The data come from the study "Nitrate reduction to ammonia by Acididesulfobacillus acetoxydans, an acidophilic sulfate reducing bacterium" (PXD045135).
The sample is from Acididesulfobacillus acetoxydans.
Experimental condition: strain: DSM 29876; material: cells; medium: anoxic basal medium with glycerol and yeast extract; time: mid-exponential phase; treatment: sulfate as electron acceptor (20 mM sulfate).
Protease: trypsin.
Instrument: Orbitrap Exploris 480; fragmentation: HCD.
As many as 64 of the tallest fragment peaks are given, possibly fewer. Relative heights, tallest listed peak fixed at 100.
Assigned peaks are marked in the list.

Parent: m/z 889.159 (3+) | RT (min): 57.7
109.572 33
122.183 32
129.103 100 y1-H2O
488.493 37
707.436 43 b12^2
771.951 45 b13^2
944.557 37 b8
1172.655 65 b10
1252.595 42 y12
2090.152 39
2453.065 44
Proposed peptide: IRIFTLAEVEKIEGAEGDFTVTVK
Confidence: 60%
Competing matches: anything else (40%)
Measured neutral mass: 2664.455 Da